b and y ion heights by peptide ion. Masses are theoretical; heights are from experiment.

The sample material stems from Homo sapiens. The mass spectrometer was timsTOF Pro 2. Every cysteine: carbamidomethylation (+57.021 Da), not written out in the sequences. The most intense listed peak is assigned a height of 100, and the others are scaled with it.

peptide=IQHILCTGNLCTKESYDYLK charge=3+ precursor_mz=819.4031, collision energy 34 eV
242.150 30 b2
379.209 29 b3
423.260 31 y3
492.293 87 b4
573.787 46 y9^2+
575.805 44 b10^2+
605.377 46 b5
653.803 44 y10^2+
765.408 29 b6
770.392 42 b13^2+
788.383 20 y6
795.877 52 y13^2+
834.913 29 b14^2+
846.401 47 y14^2+
866.455 27 b7
926.416 38 y15^2+
959.961 32 b16^2+
982.958 100 y16^2+
1017.475 56 b17^2+
1039.500 22 y17^2+
1099.006 70 b18^2+
1108.030 80 y18^2+
1146.568 20 y9
1150.604 24 b10
1155.548 24 b19^2+
1310.634 39 b11
1419.682 23 y11

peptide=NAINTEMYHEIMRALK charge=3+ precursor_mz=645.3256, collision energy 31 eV
299.171 16 b3
413.214 12 b4
487.335 13 y4
499.284 16 y8^2+
580.816 16 y9^2+
618.376 13 y5
646.336 22 y10^2+
658.801 17 b11^2+
710.857 28 y11^2+
724.321 9 b12^2+
731.460 10 y6
761.381 35 y12^2+
818.403 100 y13^2+
860.502 12 y7
874.945 16 y14^2+
910.463 13 y15^2+
997.561 10 y8
1160.625 7 y9
1291.665 11 y10

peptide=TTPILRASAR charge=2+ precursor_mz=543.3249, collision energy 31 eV
333.188 41 y3
404.225 62 y4
413.239 100 b4
560.326 61 y5
753.462 46 b7
786.494 4 y7
840.494 50 b8
883.547 18 y8
911.531 34 b9

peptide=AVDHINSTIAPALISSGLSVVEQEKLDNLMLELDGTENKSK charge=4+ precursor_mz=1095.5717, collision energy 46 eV
511.767 71 b10^2+
536.283 26 b5
560.293 100 b11^2+
595.812 64 b12^2+
650.326 79 b6
708.896 18 b14^2+
737.358 39 b7
763.394 57 y7
838.405 34 b8
878.421 13 y8
880.981 43 b18^2+
924.497 30 b19^2+
951.489 49 b9
1022.527 40 b10
1023.565 34 b21^2+
1103.057 65 y19^2+
1120.548 13 y10
1152.116 66 b23^2+
1217.113 71 y21^2+
1233.632 17 y11
1482.248 45 y27^2+
1573.824 49 b30^2+

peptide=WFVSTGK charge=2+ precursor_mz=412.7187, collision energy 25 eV
305.182 57 y3
334.155 56 b2
392.214 100 y4
433.223 57 b3
491.282 80 y5
638.351 56 y6

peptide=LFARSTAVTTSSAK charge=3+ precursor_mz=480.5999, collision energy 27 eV
218.150 25 y2
374.211 20 b7^2+
392.214 55 y4
474.269 32 b9^2+
493.262 68 y5
554.801 27 y11^2+
590.320 62 y12^2+
594.309 53 y6
663.854 100 y13^2+
676.378 26 b6
693.378 33 y7
747.415 39 b7
764.415 35 y8
846.483 35 b8
865.463 18 y9
952.495 15 y10

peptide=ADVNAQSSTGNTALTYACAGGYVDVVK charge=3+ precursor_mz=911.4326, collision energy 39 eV
246.181 34 y2
400.183 100 b4
460.277 12 y4
471.220 40 b5
534.263 75 y10^2+
599.278 52 b6
651.313 47 y12^2+
773.342 34 b8
836.451 28 y8
907.488 26 y9
931.412 60 b10
1045.454 41 b11
1067.510 41 y21^2+
1067.519 43 y10
1138.556 56 y11

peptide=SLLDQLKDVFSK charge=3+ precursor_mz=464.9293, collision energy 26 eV
540.290 67 y9^2+
595.309 41 y5
596.832 100 y10^2+
653.374 94 y11^2+
723.404 61 y6
836.488 87 y7
964.546 52 y8

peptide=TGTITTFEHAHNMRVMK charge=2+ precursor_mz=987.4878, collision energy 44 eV
851.415 51 b8
986.502 63 y8
988.473 100 b9
1059.510 25 b10
1123.561 34 y9
1196.569 42 b11
1252.604 54 y10
1441.653 6 b13

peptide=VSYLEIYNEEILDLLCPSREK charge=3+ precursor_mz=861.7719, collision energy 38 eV
350.171 36 b3
432.257 20 y3
463.255 31 b4
501.774 36 y8^2+
519.289 24 y4
559.287 37 y9^2+
592.298 58 b5
615.829 52 y10^2+
616.341 16 y5
705.382 30 b6
736.893 43 y12^2+
776.372 14 y6
801.414 29 y13^2+
858.435 41 y14^2+
868.445 23 b7
889.456 23 y7
939.967 56 y15^2+
996.509 86 y16^2+
1002.540 26 y8
1061.030 100 y17^2+
1117.567 42 y9
1117.572 78 y18^2+
1199.104 23 y19^2+
1242.620 37 y20^2+

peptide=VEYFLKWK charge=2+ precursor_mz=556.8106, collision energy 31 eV
229.118 15 b2
333.192 37 y2
392.182 20 b3
461.287 43 y3
539.250 20 b4
574.371 33 y4
652.334 16 b5
721.440 81 y5
884.503 100 y6
966.508 8 b7
1013.545 29 y7